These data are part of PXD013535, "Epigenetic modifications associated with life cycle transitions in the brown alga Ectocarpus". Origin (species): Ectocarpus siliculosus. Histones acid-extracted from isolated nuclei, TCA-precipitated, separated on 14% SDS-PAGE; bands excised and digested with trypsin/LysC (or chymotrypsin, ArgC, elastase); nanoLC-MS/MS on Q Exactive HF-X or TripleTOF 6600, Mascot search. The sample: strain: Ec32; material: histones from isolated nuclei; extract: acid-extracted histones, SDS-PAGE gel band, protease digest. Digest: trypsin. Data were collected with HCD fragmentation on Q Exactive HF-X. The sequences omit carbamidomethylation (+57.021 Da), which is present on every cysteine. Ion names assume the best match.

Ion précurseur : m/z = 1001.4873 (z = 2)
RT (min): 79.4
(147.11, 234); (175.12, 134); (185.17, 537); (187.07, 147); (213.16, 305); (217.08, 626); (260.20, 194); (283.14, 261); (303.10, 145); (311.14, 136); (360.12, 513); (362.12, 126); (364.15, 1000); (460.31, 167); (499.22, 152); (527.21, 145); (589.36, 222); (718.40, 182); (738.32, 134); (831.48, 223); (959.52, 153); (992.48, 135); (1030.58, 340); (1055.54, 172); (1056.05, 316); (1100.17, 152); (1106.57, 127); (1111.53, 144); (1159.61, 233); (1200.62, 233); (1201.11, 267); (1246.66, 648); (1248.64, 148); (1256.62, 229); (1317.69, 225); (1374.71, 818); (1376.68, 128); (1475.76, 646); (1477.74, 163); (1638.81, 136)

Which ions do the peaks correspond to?
* 147.11 = y1
* 260.20 = y2
* 460.31 = y4
* 589.36 = y5
* 718.40 = y6
* 831.48 = y7
* 1030.58 = y9
* 1159.61 = y10
* 1246.66 = y11
* 1317.69 = y12
* 1374.71 = y13
* 1475.76 = y14
* 217.08 = b2
* 364.15 = b3
* 527.21 = b4
* 738.32 = b7-H2O
* 499.22 = a4
* 992.48 = precursor-H2O^2
* 283.14 = FY-CO internal
* 311.14 = FY internal

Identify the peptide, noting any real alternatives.
TDFYTGASEAQLEESLLK - 99%

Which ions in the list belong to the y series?
y1, y2, y4, y5, y6, y7, y9, y10, y11, y12, y13 and y14.

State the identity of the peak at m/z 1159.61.
m/z 1159.61 is y10: the last 10 residues (EAQLEESLLK), charge 1+.

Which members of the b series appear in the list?
b2, b3 and b4.

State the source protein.
Nuclear migration protein nudC (Esi_0268_0008, D7FU75), residues 39 to 56.